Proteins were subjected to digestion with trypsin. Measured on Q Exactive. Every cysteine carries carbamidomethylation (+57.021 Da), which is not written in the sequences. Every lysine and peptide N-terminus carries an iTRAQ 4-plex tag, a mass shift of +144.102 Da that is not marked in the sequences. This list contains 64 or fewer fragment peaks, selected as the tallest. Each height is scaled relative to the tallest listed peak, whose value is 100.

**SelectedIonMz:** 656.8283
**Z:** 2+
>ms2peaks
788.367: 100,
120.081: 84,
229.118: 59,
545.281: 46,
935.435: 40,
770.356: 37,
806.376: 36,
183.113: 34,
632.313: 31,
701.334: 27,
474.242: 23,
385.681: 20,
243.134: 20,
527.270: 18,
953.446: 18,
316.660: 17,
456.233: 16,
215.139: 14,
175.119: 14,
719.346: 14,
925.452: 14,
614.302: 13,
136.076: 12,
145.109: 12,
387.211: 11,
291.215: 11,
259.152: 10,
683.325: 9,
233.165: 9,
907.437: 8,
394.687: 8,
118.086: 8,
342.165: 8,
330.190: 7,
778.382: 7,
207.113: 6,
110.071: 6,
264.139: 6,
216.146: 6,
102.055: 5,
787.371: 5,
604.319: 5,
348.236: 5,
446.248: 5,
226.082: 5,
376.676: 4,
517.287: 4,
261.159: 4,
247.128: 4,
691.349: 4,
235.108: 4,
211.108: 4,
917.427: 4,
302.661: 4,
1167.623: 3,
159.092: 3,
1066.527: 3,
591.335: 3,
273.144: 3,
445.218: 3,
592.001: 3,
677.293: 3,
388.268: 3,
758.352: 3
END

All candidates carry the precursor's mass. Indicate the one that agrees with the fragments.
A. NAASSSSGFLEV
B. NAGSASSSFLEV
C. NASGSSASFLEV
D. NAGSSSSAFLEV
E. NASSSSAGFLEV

B = NAGSASSSFLEV.

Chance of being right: 99%
Annotated peaks: imm. E (102.055) | y1 (118.086) | imm. F (120.081) | cleaved tag (145.109) | int(SF-CO) (207.113) | int(LE-CO) (215.139) | y2-H2O (229.118) | int(FL-CO) (233.165) | int(SF) (235.108) | int(LE) (243.134) | y2 (247.128) | b1 (259.152) | int(FL) (261.159) | b2 (330.190) | b3 (387.211) | a4 (446.248) | b4-H2O (456.233) | b4 (474.242) | a5 (517.287) | b5-H2O (527.270) | b5 (545.281) | a6 (604.319) | b6-H2O (614.302) | b6 (632.313) | a7 (691.349) | b7-H2O (701.334) | b7 (719.346) | a8 (778.382) | b8-H2O (788.367) | b8 (806.376) | a9 (925.452) | b9-H2O (935.435) | b9 (953.446) | b10 (1066.527)